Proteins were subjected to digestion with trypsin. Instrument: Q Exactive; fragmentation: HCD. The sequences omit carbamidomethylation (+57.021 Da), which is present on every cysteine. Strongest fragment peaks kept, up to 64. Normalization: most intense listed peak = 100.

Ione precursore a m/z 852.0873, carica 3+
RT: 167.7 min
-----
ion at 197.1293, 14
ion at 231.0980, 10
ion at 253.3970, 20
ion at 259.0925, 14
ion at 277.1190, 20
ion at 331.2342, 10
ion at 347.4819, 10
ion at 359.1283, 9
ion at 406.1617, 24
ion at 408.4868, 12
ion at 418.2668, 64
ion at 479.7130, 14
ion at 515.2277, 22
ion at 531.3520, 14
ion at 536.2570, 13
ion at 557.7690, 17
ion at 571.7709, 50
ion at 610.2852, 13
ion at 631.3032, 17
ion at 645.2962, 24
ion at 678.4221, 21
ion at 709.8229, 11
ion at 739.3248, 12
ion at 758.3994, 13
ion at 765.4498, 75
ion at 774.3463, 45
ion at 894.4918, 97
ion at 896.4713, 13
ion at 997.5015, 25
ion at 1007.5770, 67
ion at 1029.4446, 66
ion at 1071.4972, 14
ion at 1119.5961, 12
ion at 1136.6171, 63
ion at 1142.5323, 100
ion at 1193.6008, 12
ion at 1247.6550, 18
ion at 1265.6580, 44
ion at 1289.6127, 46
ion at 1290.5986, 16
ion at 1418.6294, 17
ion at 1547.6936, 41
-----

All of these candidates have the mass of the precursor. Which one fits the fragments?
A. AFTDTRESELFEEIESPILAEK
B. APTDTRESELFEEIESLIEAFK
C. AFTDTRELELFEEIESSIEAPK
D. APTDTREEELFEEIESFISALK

Pick D, APTDTREEELFEEIESFISALK. Ion types: b and y; matched: 0 for A, 1 for B, 0 for C and 20 for D.

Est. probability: 0.99
Peak identities: 331.23: y3 +ALK, 418.27: y4 +S, 531.35: y5 +I, 678.42: y6 +F, 765.45: y7 +S, 894.49: y8 +E, 1007.58: y9 +I, 1136.62: y10 +E, 1265.66: y11 +E, 1193.60: y20++, 1029.44: b9, 515.23: b9++, 1142.53: b10 +L, 571.77: b10++, 1289.61: b11 +F, 645.30: b11++, 1418.63: b12 +E, 709.82: b12++, 1547.69: b13 +E, 774.35: b13++, 1119.60: y10-NH3, 1247.66: y11-H2O, 231.10: internal EE-CO, 259.09: internal EE, 277.12: internal FE, 406.16: internal FEE